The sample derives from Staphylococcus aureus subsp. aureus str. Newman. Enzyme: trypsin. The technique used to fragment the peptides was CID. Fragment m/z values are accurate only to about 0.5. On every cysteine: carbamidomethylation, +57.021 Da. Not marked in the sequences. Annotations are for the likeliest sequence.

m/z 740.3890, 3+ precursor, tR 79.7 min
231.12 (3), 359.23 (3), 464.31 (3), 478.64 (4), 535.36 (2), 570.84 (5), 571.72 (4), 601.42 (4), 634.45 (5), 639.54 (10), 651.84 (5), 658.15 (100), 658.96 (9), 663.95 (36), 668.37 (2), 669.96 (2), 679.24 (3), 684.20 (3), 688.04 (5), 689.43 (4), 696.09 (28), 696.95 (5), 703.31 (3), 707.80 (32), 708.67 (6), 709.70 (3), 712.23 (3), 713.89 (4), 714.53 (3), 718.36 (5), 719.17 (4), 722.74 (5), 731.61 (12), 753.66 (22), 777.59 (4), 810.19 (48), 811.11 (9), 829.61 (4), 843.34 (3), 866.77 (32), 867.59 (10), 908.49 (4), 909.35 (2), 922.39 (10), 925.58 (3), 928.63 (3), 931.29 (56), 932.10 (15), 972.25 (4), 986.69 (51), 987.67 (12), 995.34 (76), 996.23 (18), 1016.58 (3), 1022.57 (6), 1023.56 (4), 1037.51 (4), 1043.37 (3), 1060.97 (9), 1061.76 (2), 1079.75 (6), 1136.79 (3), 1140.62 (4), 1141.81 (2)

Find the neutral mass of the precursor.
Neutral mass: 2218.145 Da; formula: (m/z − 1.00728) × 3.

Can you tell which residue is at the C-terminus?
K, lysine.

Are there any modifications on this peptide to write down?
No reportable modification.

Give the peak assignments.
mz,ion
689.43,y6
1140.62,y10
570.84,y10++
639.54,y11++ +H
696.09,y12++ +I
753.66,y13++ +D
810.19,y14++ +L
866.77,y15++ +L
931.29,y16++ +E
995.34,y17++ +Q
663.95,y17+++
1060.97,y18++ +M
707.80,y18+++
231.12,b2 +VM
359.23,b3 +Q
601.42,b5 +EL
714.53,b6 +L
829.61,b7 +D
1079.75,b9 +IH
922.39,y16-H2O++ or y16-NH3++
1141.81,y10 isotope

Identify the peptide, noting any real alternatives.
VMQELLDIHGQHETQSLLK - 99%

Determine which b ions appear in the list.
b2, b3, b5, b6, b7 and b9.

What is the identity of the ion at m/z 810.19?
The peak at m/z 810.19 is the ion y14++, which here means the last 14 residues (LDIHGQHETQSLLK), charge 2+.

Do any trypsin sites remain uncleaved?
No.